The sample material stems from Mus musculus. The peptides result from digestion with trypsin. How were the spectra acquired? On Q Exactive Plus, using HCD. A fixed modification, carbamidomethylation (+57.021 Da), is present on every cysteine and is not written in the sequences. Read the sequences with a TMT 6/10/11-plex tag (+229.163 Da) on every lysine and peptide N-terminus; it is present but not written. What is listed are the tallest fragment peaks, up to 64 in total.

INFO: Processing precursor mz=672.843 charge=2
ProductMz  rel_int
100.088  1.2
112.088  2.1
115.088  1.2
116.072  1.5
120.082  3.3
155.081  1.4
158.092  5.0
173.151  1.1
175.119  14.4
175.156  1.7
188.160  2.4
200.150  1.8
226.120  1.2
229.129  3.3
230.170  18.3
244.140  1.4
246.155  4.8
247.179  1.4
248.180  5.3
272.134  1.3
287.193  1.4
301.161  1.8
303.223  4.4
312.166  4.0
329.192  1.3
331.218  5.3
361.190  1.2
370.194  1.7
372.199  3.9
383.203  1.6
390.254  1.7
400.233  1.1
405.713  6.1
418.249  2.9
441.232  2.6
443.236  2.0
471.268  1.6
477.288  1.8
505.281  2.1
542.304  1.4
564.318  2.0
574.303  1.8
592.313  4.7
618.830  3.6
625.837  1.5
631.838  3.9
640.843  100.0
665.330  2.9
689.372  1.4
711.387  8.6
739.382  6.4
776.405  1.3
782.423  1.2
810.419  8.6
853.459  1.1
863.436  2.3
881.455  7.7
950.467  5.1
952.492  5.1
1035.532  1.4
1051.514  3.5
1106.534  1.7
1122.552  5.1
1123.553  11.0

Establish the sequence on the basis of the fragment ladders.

With m/z 672.843 and charge 2+, the precursor has a neutral mass of 1343.671 Da.

b ladder, read from the N-terminal end, beginning with a proton (1.007):
b1 331.218: +330.211 = T with the terminal +229.16
b2 418.249: +87.031 = S
b3 505.281: +87.032 = S
b4 592.313: +87.032 = S
b5 739.382: +147.069 = F
b6 810.419: +71.037 = A
b7 881.455: +71.036 = A
b8 952.492: +71.037 = A
MH+ minus water minus the last b ion: 374.18 = a gap, not read here

Putting the steps together: TSSSFAAA{374.18}. This is not a full sequence.

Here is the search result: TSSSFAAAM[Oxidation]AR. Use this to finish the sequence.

374.18 Da is M[Oxidation]AR, whose residues add up to 374.174.
Total: 1343.671 Da calculated, 1343.671 Da from the precursor.

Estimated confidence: 99%
Peak assignments: 112.088 (Imm-R-NH3), 120.082 (Imm-F), 158.092 (y1-NH3), 175.119 (y1), 229.129 (y2-NH3), 230.170 (tag ion), 246.155 (y2), 303.223 (a1), 329.192 (y3-CH4SO), 331.218 (b1), 390.254 (a2), 418.249 (b2), 471.268 (y5-CH4SO), 477.288 (a3), 505.281 (b3), 542.304 (y6-CH4SO), 564.318 (a4), 574.303 (b4-H2O), 592.313 (b4), 640.843 (prec-CH4SO^2+), 689.372 (y7-CH4SO), 711.387 (a5), 739.382 (b5), 776.405 (y8-CH4SO), 782.423 (a6), 810.419 (b6), 853.459 (a7), 863.436 (y9-CH4SO), 881.455 (b7), 950.467 (y10-CH4SO), 952.492 (b8), 1035.532 (b9-CH4SO)